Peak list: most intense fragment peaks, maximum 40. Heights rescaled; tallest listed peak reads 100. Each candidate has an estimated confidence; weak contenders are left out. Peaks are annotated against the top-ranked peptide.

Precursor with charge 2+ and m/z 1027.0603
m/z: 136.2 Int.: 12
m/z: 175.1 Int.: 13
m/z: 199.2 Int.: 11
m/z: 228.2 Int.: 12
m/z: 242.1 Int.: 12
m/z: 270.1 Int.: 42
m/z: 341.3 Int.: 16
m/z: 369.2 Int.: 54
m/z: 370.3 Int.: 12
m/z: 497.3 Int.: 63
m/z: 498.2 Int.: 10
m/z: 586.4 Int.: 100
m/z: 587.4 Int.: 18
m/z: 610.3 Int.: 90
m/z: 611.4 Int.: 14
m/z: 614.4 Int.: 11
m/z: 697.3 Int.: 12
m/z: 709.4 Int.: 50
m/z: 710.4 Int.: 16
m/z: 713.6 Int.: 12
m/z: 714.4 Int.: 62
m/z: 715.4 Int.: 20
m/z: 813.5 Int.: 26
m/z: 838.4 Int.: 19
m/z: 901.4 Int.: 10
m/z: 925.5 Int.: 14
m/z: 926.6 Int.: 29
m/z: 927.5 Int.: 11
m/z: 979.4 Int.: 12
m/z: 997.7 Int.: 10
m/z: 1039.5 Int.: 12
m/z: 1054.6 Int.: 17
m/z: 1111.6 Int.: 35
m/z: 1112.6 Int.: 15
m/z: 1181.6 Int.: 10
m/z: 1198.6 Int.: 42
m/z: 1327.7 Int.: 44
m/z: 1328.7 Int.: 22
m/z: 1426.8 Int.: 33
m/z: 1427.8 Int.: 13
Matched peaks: y9 at 813.5; y13 at 1111.6; b7 at 715.4; b7-H2O at 697.3; y7 or b6 at 587.4; b9-NH3 or b20^2 at 925.5
Likeliest peptide: TLMGALKLNLGGAPEGPAGTGK 0.90
Formula: C89H153N25O28S
Precursor error: +1.1 ppm
Source protein: Dynein axonemal heavy chain 3 (DNAH3, Q8TD57)
Location: 1414-1435
Protein's organism: Homo sapiens
Residues whose order the peaks leave open: T1-K7, L8-N9, L10-A13, P14-K22

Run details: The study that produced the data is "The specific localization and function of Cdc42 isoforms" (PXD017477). Origin (species): Homo sapiens. GFP-Trap pull-down from transfected HEK cell lysates, on-bead trypsin/LysC digestion, C18 StageTip desalting; nanoLC C18 50 cm, 100 min gradient, Orbitrap Fusion with HCD and ion-trap MS/MS; Sequest HT/Proteome Discoverer search results (.msf). Sample conditions: strain: HEK; material: cell lysate; extract: GFP-Trap immunoprecipitation, on-bead trypsin/LysC digest; time: 2 days after transfection. Proteolytic enzyme: trypsin. Peptides were fragmented with HCD and the spectra were recorded on Orbitrap Fusion. Low-resolution MS/MS; allow 0.5 m/z on fragment masses.